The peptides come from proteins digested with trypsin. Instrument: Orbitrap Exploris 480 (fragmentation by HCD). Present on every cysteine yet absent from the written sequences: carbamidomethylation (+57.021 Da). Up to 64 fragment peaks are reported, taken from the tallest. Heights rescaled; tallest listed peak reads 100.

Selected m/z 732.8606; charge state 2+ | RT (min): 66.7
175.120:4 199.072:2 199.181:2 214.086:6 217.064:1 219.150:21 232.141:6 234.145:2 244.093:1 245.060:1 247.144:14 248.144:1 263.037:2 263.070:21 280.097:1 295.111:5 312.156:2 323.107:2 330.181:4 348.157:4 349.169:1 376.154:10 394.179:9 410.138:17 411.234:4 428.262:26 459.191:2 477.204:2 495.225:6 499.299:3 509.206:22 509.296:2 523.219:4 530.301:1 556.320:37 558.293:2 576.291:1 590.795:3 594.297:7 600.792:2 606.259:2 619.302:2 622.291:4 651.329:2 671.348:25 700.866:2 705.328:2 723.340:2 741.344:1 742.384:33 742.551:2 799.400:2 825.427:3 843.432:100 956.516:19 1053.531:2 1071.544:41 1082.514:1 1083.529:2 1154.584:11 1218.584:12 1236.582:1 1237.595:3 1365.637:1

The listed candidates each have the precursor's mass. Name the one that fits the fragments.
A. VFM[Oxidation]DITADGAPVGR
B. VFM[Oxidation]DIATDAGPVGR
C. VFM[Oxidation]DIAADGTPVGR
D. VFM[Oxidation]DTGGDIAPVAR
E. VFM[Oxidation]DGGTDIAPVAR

A. Per candidate, the matched b and y ions number 17 for A, 14 for B, 12 for C, 8 for D and 8 for E.

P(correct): 99%
Ion assignments: 843.432 y(9)+, 1071.544 y(11)+, 556.320 y(6)+, 742.384 y(8)+, 428.262 y(4)+, 671.348 y(7)+, 509.206 b(4)+, 263.070 int. M[Oxidation]D, 219.150 a(2)+, 956.516 y(10)+, 410.138 int. FM[Oxidation]D, 247.144 b(2)+, 1218.584 y(12)+, 1154.584 y(12)-CH4SO+, 376.154 int. M[Oxidation]DI, 394.179 b(3)+, 594.297 a(5)+, 232.141 y(2)+, 295.111 int. FM[Oxidation], 523.219 int. FM[Oxidation]DI, 330.181 b(3)-CH4SO+, 175.120 y(1)+, 622.291 b(5)+, 411.234 y(4)-NH3+, 499.299 y(5)+, 825.427 y(9)-H2O+, 477.204 int. M[Oxidation]DIT, 1053.531 y(11)-H2O+, 700.866 parent-CH4SO++, 600.792 y(12)-H2O++, 705.328 b(6)-H2O+, 723.340 b(6)+, 558.293 b(5)-CH4SO+, 244.093 int. ADG, 1365.637 y(13)+